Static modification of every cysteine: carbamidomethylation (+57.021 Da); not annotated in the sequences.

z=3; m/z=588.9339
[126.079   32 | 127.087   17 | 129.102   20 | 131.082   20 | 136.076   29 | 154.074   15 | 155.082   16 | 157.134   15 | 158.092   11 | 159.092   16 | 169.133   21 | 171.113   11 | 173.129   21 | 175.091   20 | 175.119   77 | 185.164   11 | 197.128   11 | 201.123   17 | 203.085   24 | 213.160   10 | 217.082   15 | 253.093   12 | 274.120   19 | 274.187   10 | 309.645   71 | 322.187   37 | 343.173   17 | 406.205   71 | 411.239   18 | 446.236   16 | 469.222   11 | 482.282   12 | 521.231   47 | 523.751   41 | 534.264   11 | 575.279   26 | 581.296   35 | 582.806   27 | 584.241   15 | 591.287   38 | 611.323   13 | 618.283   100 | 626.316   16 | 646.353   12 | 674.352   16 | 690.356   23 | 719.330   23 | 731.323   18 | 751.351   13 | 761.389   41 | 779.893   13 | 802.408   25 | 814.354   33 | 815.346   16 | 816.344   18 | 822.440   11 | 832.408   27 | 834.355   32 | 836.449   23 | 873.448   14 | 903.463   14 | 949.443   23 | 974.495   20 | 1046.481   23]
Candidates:
1. MTVHDFTVDTPDGSSR - 99%
Modifications: none | Monoisotopic mass: 1763.7785 Da | Explained intensity: 33% | Bonds covered: 8 of 15
Explained peaks:
[126.079   32 <?> | 127.087   17 <?> | 129.102   20 <?> | 131.082   20 <?> | 136.076   29 <?> | 154.074   15 <?> | 155.082   16 <?> | 157.134   15 <?> | 158.092   11 <y1-17> | 159.092   16 <?> | 169.133   21 <?> | 171.113   11 <?> | 173.129   21 <?> | 175.091   20 <?> | 175.119   77 <y1> | 185.164   11 <?> | 197.128   11 <?> | 201.123   17 <?> | 203.085   24 <?> | 213.160   10 <?> | 217.082   15 <?> | 253.093   12 <?> | 274.120   19 <?> | 274.187   10 <?> | 309.645   71 <y6(2+)> | 322.187   37 <?> | 343.173   17 <?> | 406.205   71 <y4> | 411.239   18 <?> | 446.236   16 <?> | 469.222   11 <b4> | 482.282   12 <?> | 521.231   47 <y5> | 523.751   41 <?> | 534.264   11 <?> | 575.279   26 <?> | 581.296   35 <?> | 582.806   27 <?> | 584.241   15 <?> | 591.287   38 <?> | 611.323   13 <?> | 618.283   100 <y6> | 626.316   16 <?> | 646.353   12 <?> | 674.352   16 <?> | 690.356   23 <?> | 719.330   23 <y7> | 731.323   18 <b6> | 751.351   13 <?> | 761.389   41 <?> | 779.893   13 <?> | 802.408   25 <?> | 814.354   33 <b7-18> | 815.346   16 <?> | 816.344   18 <y8-18> | 822.440   11 <?> | 832.408   27 <?> | 834.355   32 <y8> | 836.449   23 <?> | 873.448   14 <?> | 903.463   14 <?> | 949.443   23 <?> | 974.495   20 <?> | 1046.481   23 <?>]

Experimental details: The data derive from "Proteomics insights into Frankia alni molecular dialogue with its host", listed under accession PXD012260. Sample organism: Frankia alni ACN14a. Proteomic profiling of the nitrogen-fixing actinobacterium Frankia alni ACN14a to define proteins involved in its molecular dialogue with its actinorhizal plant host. The sample: strain: ACN14a. The digest was prepared with trypsin. The peptides were measured on Q Exactive.